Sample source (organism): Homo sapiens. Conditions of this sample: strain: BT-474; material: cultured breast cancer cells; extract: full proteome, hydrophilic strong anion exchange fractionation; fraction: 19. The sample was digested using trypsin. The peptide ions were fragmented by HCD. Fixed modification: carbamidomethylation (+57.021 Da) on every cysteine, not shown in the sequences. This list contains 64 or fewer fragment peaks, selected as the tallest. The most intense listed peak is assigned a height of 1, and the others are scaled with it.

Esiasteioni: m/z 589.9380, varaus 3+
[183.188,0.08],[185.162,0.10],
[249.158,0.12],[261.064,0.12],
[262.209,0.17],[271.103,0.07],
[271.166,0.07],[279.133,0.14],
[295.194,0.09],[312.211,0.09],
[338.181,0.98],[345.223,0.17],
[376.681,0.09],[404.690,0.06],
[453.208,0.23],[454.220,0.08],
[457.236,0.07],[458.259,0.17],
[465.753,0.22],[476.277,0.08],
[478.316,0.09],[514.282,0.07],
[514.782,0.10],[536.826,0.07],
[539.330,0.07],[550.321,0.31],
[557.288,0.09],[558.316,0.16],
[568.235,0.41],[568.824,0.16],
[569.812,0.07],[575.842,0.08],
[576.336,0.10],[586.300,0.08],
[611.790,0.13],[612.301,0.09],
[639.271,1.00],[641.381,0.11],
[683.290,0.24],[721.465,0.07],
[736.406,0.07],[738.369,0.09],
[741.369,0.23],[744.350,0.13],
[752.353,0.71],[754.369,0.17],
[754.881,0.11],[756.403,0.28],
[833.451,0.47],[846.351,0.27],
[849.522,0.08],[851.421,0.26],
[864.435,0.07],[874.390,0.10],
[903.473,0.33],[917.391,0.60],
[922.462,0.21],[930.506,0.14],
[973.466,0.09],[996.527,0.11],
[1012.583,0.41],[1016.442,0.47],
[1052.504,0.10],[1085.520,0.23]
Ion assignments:
  261.064 b2
  338.181 y2
  376.681 y6++
  453.208 y3
  568.235 y4
  611.790 y10++
  639.271 y5
  683.290 b6
  752.353 y6
  754.369 y13++
  846.351 b7
  851.421 y7
  917.391 b8
  922.462 y8
  1085.520 y9
Best hit: (+43.01)-GCTALHYAVLADDYR
Reliability: 99%
Mods: carbamylation on the N-terminus
Cleavages seen: 10 of 14
Order not fixed by the main ion series: G1-C2, T3-L5, Y14-R15